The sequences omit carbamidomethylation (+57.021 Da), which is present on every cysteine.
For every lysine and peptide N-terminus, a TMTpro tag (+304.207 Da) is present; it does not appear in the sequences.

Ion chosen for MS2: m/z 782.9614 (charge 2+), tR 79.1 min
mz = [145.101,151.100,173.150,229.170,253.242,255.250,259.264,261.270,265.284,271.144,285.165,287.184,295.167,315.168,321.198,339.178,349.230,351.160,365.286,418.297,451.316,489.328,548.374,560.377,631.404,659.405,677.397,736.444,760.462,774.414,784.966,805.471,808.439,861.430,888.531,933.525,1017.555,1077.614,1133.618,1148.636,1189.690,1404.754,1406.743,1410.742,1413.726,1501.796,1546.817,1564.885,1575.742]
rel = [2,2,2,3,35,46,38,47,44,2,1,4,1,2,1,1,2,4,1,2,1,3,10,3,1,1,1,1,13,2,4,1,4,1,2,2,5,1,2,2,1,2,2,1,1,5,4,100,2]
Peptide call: LAAAEGAEPK (0.90)
Elemental formula: C57[13C]14H119N13[15N]4O21 | Backbone bonds with an ion: 7 of 9 | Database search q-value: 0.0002 | Measured neutral mass: 1563.908 Da | Stretches of unproven order: G6-E8
Ions assigned:
418.30,b1
451.32,y1
489.33,b2
548.37,y2
560.38,b3
631.40,b4
659.41,y3-H2O
760.46,b5
805.47,y5
1017.56,b8

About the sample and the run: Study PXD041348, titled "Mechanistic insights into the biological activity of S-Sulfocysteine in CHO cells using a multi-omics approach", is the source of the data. The sample was sourced from Cricetulus griseus. Sample conditions: run type: fraction series; strain: CHO-K1 GS; material: cells; extract: tryptic peptides, high pH reversed-phase fraction; fraction: fraction 2. Proteins were cut into peptides with trypsin. The experiment used timsTOF Pro as its mass spectrometer.